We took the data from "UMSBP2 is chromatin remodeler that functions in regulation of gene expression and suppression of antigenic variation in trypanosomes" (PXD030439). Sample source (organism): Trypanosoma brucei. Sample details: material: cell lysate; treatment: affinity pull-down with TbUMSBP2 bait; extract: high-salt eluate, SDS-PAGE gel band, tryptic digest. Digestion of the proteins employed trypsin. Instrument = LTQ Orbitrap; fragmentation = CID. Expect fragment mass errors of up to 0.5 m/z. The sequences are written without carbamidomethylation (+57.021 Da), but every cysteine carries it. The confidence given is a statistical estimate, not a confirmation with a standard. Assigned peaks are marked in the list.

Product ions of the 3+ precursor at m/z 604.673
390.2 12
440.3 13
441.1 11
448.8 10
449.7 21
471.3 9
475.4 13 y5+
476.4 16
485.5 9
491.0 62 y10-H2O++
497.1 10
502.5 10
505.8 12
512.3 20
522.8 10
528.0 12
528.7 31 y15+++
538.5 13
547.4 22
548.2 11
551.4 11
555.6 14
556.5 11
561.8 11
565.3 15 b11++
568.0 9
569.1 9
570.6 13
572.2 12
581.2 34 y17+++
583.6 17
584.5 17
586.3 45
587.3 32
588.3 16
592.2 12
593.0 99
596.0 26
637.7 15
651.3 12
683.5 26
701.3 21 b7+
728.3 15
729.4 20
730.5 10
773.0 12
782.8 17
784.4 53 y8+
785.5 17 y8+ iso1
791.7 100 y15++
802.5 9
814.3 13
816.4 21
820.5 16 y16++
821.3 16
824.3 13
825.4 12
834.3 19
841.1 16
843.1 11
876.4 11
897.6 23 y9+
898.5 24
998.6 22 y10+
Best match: ATGKTQNITITAHGGLTK
Confidence in the match: 99%
Close rivals: none in contention
Mods: none
Molecular formula: C77H134N24O26
Calculated mass: 1810.9901 Da
Bonds covered: 9 of 17
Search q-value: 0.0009
From protein: Heat shock 70 kDa protein, mitochondrial, putative (Tb06.4F7.750, Q585X3)
Protein positions: 512-529
Organism: Trypanosoma brucei
Precursor neutral mass: 1810.997 Da